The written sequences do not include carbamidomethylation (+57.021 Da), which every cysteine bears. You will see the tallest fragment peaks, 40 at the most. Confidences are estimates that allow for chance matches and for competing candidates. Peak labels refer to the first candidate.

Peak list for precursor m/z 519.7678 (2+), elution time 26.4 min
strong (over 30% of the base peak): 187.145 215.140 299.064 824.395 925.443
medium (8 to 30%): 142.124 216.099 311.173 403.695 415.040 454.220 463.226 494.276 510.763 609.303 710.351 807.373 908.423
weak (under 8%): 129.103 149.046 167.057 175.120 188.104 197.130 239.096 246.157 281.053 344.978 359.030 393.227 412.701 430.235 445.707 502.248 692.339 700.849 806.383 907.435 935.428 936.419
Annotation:
y1 175.120
y2 246.157
y3 393.227
y4 494.276
y5 609.303
y6 710.351
y7 824.395
y7^2 412.701
y8 925.443
y8^2 463.226
b2 215.140
b4 430.235
y6-H2O 692.339
y7-H2O 806.383
y7-NH3 807.373
y7-H2O^2 403.695
y8-H2O 907.435
y8-NH3 908.423
y8-H2O^2 454.220
b2-H2O 197.130
b3-H2O 311.173
a2 187.145
precursor-H2O^2 510.763
internal TN-CO 188.104
internal TN 216.099
Candidate peptides:
- ITNTDTFAR (prob. 0.99)
Error: +6.6 ppm
Explained intensity: 78%
Backbone bonds with an ion: 8 of 8
Protein's organism: Homo sapiens
Order not fixed by the main ion series: none

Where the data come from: The analysed material came from Homo sapiens. These are HCD spectra.